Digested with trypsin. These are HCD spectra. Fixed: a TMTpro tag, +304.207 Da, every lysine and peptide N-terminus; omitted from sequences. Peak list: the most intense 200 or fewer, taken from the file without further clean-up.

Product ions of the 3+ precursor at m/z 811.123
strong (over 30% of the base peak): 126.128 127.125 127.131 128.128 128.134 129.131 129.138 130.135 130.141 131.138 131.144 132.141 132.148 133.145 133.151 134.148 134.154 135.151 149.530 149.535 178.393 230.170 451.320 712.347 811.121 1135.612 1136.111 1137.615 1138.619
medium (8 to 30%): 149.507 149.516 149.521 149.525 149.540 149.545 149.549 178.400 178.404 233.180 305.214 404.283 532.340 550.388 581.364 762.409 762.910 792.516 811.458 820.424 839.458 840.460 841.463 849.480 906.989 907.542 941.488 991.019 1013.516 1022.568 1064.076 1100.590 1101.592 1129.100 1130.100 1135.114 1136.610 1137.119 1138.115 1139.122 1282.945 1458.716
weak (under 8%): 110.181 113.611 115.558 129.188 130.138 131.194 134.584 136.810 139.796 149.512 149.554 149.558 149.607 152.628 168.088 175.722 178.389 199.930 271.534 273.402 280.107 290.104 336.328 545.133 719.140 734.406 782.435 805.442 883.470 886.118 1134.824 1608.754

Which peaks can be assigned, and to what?
126.13 (tag reporter), 127.13 (tag reporter), 127.13 (tag reporter), 128.13 (tag reporter), 128.13 (tag reporter), 129.13 (tag reporter), 129.14 (tag reporter), 130.14 (tag reporter), 130.14 (tag reporter), 130.14 (tag reporter), 131.14 (tag reporter), 131.14 (tag reporter), 132.14 (tag reporter), 132.15 (tag reporter), 133.15 (tag reporter), 133.15 (tag reporter), 134.15 (tag reporter), 134.15 (tag reporter), 135.15 (tag reporter), 305.21 (tag ion), 404.28 (b1+), 451.32 (y1+), 532.34 (b2+), 550.39 (y2+), 734.41 (b4+), 762.91 (b8++), 792.52 (y4+), 805.44 (p-NH3+++), 811.12 (p+++), 811.46 (p+++ M+1), 820.42 (b9++), 849.48 (y9++), 906.99 (y10++), 907.54 (y5+), 941.49 (b11++), 991.02 (b12++), 1022.57 (y6+)

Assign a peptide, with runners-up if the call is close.
VQSDENKDDELVK (prob. 99%)